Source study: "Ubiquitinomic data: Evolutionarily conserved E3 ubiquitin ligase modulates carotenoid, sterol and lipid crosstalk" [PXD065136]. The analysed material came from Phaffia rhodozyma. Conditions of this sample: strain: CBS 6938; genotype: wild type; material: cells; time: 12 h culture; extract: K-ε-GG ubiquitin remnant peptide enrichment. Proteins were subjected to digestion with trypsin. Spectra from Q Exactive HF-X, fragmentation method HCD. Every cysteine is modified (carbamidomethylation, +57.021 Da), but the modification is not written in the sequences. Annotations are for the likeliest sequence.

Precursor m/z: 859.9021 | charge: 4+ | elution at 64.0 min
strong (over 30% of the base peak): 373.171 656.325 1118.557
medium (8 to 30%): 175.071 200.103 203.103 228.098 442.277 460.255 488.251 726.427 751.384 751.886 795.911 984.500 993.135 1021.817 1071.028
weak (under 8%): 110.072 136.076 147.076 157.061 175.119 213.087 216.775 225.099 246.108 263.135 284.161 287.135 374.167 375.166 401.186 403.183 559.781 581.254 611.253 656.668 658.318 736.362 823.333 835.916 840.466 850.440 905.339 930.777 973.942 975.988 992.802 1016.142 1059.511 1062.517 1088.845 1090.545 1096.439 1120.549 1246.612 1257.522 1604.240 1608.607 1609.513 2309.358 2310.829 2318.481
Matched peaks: 175.119 [y(1)]; 442.277 [y(4)]; 1118.557 [y(11)]; 559.781 [y(11)^2]; 1246.612 [y(12)]; 835.916 [y(16)^2]; 984.500 [y(19)^2]; 656.668 [y(19)^3]; 1090.545 [y(21)^2]; 930.777 [y(27)^3]; 992.802 [y(28)^3]; 1021.817 [y(29)^3]; 175.071 [b(2)]; 246.108 [b(3)]; 374.167 [b(4)]; 1257.522 [b(12)]; 975.988 [y(19)-NH3^2]; 157.061 [b(2)-H2O]; 228.098 [b(3)-H2O]; 147.076 [a(2)]; 287.135 [int SAQ]; 110.072 [H immonium]; 136.076 [Y immonium]; 993.135 [y(28)^3 M+1]
Best hit: SSAQSWSSAHNNPDPTVSLSHQPGSNGYTPIGR
Estimated confidence: very likely
Monoisotopic mass: 3435.5828 Da
Mass error: -1.0 ppm
Matched intensity: 34%
Observed mass: 3435.579 Da
Order not fixed by the main ion series: S7-N12, P13-D14, P15-V17, S18-H21, P23-T29, P30-G32